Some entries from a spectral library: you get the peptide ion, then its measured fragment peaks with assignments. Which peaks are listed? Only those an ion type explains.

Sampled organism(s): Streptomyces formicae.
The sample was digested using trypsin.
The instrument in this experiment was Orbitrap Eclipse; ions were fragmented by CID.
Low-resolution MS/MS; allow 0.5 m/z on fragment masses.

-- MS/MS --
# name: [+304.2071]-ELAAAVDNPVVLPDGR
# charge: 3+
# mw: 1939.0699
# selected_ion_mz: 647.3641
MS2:
mz 232.1; intensity 10; label y2
mz 426.7; intensity 25; label y8++
mz 444.2; intensity 100; label y4
mz 445.2; intensity 13; label y4 isotope
mz 483.7; intensity 7; label y9++
mz 544.8; intensity 13; label b8++
mz 557.3; intensity 60; label y5
mz 558.3; intensity 15; label y5 isotope
mz 593.5; intensity 28; label b9++
mz 618.4; intensity 8; label b3
mz 626.8; intensity 7; label y12++
mz 638.3; intensity 13; label y6-H2O
mz 656.4; intensity 34; label y6
mz 657.4; intensity 9; label y6 isotope
mz 689.5; intensity 16; label b4
mz 692.4; intensity 91; label b11++
mz 748.9; intensity 73; label b12++
mz 755.5; intensity 12; label y7
mz 760.5; intensity 31; label b5
mz 761.4; intensity 6; label b5 isotope
mz 852.5; intensity 30; label y8
mz 853.5; intensity 10; label y8 isotope
mz 859.5; intensity 14; label b6
mz 966.5; intensity 6; label y9
mz 974.6; intensity 10; label b7
mz 1088.6; intensity 23; label b8
mz 1089.5; intensity 9; label b8 isotope
Probability: 0.99